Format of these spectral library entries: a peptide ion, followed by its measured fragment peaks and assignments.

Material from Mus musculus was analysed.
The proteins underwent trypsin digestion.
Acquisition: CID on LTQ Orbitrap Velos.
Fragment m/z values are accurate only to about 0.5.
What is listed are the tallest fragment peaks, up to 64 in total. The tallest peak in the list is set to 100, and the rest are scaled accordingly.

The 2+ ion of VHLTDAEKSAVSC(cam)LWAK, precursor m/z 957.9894
[350.37,21] b3
[404.37,9] y3
[548.43,14] b5-H2O
[566.40,26] b5
[619.34,12]
[637.46,20] b6
[638.39,14]
[645.51,10]
[725.06,10]
[746.81,12]
[748.64,8]
[749.66,9]
[756.88,20]
[764.53,41] y6
[765.64,17] y6 iso1
[766.52,57] b7
[767.49,14] b7 iso1
[783.34,18]
[791.61,9]
[827.70,17]
[835.69,12]
[840.27,100] y15++
[841.24,16]
[849.91,33] b15++
[863.65,17] y7
[871.07,11]
[876.19,15]
[885.27,47] b16++
[894.64,27] b8
[895.63,16] b8 iso1
[899.83,10]
[908.85,55] y16++
[912.76,26]
[932.74,16]
[934.79,32] y8
[935.70,16] y8 iso1
[940.68,19]
[949.44,61] precursor-H2O++
[950.10,28]
[1021.59,52] y9
[1022.65,46]
[1023.64,15]
[1052.64,9] b10
[1053.70,13]
[1132.63,9]
[1133.50,17]
[1149.75,46] y10
[1150.81,29] y10 iso1
[1151.79,49] b11
[1152.86,14] b11 iso1
[1238.78,11] b12
[1278.86,20] y11
[1349.88,39] y12
[1350.78,23] y12 iso1
[1398.80,8] b13
[1464.97,14] y13
[1465.92,10] y13 iso1
[1511.96,13] b14
[1512.91,18]
[1565.91,25] y14
[1566.93,43]
[1680.02,12] b15-H2O
[1681.12,12] b15-H2O iso1
[1699.06,9]
ID confidence: confident, 99%

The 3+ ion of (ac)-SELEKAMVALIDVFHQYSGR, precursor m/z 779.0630
[439.89,35]
[470.44,15]
[472.26,24]
[481.78,38]
[501.26,18] b4
[526.47,16]
[531.13,17]
[540.85,24]
[546.98,21]
[550.42,18]
[610.45,18] y5
[624.09,17]
[643.13,26]
[656.76,26]
[660.43,16]
[675.60,21]
[693.28,28] y18+++
[694.44,32]
[714.69,18]
[715.37,26]
[718.02,28]
[719.42,26]
[722.62,23]
[724.83,37]
[727.07,43]
[736.17,28] y19+++
[744.58,28]
[745.62,47]
[747.48,32] y6
[748.39,31]
[751.25,26]
[752.54,24]
[753.22,45] y13++
[753.85,23]
[757.61,25]
[760.97,51]
[761.63,100]
[762.46,79]
[766.26,17]
[768.12,28]
[770.64,24]
[815.62,16]
[816.56,34]
[836.55,32]
[854.19,40] y15++
[904.11,21]
[907.94,21]
[922.94,35]
[927.66,23] b16++
[929.19,19]
[945.65,29]
[953.32,35]
[1001.78,17]
[1003.06,32]
[1029.70,36]
[1058.44,27]
[1060.68,20]
[1086.72,19]
[1108.70,19] y9
[1109.70,24]
[1114.78,19] b10
[1149.87,21]
[1178.20,32]
[1342.76,23] b12
ID confidence: confident, 98%